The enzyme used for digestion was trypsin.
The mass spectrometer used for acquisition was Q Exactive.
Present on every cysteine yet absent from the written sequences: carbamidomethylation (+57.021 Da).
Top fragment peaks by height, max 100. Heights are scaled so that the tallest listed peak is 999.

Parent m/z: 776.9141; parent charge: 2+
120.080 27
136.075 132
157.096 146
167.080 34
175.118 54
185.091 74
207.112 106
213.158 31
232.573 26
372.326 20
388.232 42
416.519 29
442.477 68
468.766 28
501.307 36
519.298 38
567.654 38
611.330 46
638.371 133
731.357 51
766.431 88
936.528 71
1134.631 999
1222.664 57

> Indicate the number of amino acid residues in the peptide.
15 amino acid residues.

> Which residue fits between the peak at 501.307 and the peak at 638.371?
The spacing of 137.064 matches histidine (H), whose residue mass is 137.059.

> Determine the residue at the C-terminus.
Arginine, i.e. R.

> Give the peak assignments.
- 175.118: y1 +R
- 388.232: y4 +GGV
- 501.307: y5 +I
- 638.371: y6 +H
- 766.431: y7 +Q
- 936.528: y9 +GL
- 468.766: y9++
- 519.298: y10++ +T
- 1134.631: y11 +P
- 611.330: y12++ +S
- 207.112: a2
- 157.096: internal GV
- 167.080: internal PS-H2O
- 185.091: internal PS
- 136.075: immonium Y

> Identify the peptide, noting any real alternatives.
YAPSPTGLQHIGGVR
P(correct): 0.99

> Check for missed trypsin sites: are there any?
It has none.